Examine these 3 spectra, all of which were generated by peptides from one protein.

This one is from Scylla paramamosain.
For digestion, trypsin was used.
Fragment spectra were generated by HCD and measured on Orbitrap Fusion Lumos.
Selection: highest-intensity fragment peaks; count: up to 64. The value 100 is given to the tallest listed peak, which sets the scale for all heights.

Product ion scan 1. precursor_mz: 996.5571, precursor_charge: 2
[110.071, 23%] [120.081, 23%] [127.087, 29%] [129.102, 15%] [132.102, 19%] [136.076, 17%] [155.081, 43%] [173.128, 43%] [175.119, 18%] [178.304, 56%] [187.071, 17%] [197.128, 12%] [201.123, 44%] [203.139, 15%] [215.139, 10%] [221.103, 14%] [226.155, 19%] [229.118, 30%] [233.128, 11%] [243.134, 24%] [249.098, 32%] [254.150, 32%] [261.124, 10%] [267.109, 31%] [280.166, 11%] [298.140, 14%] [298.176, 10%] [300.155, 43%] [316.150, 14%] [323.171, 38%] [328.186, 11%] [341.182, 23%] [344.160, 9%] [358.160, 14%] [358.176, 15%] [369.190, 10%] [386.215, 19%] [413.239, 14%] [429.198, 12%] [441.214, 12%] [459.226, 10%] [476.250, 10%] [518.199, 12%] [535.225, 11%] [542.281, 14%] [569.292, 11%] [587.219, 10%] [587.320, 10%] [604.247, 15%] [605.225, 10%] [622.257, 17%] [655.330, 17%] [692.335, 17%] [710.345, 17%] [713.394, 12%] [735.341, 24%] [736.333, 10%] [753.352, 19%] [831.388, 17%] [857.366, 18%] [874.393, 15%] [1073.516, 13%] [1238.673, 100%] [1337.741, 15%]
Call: DALLELVPVTVEEVVPNR, 99%
Assignments:
175.12 y1 +R
386.22 y3 +PN
713.39 y6 +EVV
1238.67 y11
1337.74 y12 +V
187.07 b2 +DA
300.16 b3 +L
413.24 b4 +L
542.28 b5 +E
369.19 y3-17
280.17 PVT-18 internal
298.18 PVT internal
328.19 EVV internal
358.16 VEE internal
655.33 PVTVEE internal

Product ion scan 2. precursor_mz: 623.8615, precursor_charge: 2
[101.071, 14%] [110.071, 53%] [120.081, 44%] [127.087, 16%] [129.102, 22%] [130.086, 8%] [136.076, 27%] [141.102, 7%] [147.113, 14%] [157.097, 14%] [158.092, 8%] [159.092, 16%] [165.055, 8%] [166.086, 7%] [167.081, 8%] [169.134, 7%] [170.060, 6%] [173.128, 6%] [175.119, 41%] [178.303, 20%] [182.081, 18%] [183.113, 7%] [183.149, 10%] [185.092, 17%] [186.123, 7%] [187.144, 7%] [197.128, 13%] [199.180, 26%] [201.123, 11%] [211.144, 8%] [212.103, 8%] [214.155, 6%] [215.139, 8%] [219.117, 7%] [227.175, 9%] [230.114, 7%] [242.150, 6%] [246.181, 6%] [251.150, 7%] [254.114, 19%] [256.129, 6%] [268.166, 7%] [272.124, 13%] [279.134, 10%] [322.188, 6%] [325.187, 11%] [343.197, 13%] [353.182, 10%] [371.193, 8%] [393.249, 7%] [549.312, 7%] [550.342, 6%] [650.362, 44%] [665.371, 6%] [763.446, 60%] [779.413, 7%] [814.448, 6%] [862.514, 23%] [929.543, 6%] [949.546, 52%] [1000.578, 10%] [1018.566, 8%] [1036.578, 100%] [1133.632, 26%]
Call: IPSSVITQVFR, 99%
Assignments:
175.12 y1 +R
322.19 y2 +F
549.31 y4 +QV
650.36 y5 +T
763.45 y6 +I
862.51 y7 +V
949.55 y8 +S
1036.58 y9 +S
1133.63 y10 +P
211.14 b2 +IP
158.09 y1-17
1018.57 y9-18
183.15 a2
157.10 PS-28 internal
167.08 PS-18 internal
185.09 PS internal
187.14 IT-28 internal
197.13 IT-18 internal
212.10 TQ-18 internal
215.14 IT internal
230.11 TQ internal
254.11 PSS-18 internal
272.12 PSS internal
325.19 ITQ-18 internal
343.20 ITQ internal
371.19 PSSV internal
101.07 Q immonium
120.08 F immonium

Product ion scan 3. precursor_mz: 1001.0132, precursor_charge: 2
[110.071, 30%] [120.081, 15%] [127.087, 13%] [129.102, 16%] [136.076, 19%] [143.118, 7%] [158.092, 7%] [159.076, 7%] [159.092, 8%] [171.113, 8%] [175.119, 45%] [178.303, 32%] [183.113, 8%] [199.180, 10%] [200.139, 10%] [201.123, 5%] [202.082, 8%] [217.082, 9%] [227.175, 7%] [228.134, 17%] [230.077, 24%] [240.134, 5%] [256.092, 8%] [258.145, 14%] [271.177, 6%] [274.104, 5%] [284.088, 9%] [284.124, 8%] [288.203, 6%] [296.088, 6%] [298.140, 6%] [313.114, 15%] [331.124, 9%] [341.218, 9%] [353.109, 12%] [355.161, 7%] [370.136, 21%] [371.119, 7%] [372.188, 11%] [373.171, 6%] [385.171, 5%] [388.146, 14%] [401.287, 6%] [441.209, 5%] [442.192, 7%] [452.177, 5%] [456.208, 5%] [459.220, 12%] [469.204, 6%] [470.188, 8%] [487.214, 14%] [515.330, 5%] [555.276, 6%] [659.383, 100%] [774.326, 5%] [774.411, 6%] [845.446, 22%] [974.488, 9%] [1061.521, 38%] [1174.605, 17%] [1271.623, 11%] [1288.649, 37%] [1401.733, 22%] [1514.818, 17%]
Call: NDTGVLINISEADGSNLIR, 99%
Assignments:
175.12 y1 +R
288.20 y2 +I
401.29 y3 +L
515.33 y4 +N
659.38 y6 +GS
774.41 y7 +D
845.45 y8 +A
974.49 y9 +E
1061.52 y10 +S
1174.61 y11 +I
1288.65 y12 +N
1401.73 y13 +I
1514.82 y14 +L
230.08 b2 +ND
331.12 b3 +T
388.15 b4 +G
487.21 b5 +V
158.09 y1-17
271.18 y2-17
1271.62 y12-17
313.11 b3-18
370.14 b4-18
371.12 b4-17
469.20 b5-18
470.19 b5-17
202.08 a2
459.22 a5
159.08 TG internal
183.11 IS-18 internal
199.18 LI-28 internal
200.14 IN-28 internal
201.12 IS internal
217.08 DT internal
227.18 LI internal
228.13 IN internal
240.13 TGV-18 internal
256.09 DTG-18 internal
258.15 TGV internal
274.10 DTG internal
341.22 LIN internal
372.19 GSNL internal
373.17 DTGV internal

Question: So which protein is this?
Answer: K Homology domain-containing protein (O3P69_014483, A0AAW0TCQ9).

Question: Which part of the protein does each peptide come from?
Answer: IPSSVITQVFR (147-157), NDTGVLINISEADGSNLIR (540-558), DALLELVPVTVEEVVPNR (1036-1053).

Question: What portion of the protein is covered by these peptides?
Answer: That is 48 of 1354 residues, so 4%.